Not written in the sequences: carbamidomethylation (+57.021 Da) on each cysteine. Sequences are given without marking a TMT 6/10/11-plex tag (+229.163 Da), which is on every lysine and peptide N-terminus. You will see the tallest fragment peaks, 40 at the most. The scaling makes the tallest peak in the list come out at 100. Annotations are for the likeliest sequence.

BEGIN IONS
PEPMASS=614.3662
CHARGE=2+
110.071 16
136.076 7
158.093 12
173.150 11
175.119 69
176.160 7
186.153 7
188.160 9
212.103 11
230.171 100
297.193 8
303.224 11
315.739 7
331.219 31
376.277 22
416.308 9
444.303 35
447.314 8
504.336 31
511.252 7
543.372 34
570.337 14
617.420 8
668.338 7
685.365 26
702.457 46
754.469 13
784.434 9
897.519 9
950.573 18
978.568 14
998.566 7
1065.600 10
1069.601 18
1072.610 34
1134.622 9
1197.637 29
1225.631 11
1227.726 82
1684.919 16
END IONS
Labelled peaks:
175.119,y1 +R
685.365,y7
784.434,y8 +V
897.519,y9 +I
331.219,b1 +T
444.303,b2 +I
543.372,b3 +V
754.469,b6 +PGG
158.093,y1-NH3
668.338,y7-NH3
303.224,a1
416.308,a2
1227.726,precursor
212.103,internal PGG
511.252,internal PGGLAD
230.171,intact tag
Leading candidate: TIVPGGLADR, very strong
Modified residues: only the fixed ones
Theoretical neutral mass: 1226.7186 Da
Share of listed intensity explained: 56%
Backbone bonds with an ion: 5 of 9
Protein match: InaD-like protein (PATJ, Q8NI35)
Location: 274-283

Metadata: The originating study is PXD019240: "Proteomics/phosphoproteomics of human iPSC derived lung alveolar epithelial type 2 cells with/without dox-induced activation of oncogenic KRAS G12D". Taxon: Homo sapiens. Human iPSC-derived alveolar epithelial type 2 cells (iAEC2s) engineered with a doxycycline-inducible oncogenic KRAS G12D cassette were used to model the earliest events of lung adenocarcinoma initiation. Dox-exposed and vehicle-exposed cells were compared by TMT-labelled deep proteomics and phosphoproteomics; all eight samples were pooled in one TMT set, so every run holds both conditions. enzyme=trypsin. Instrument | Q Exactive HF-X. Fragments with a clear isotope pattern were recalculated as singly charged ions.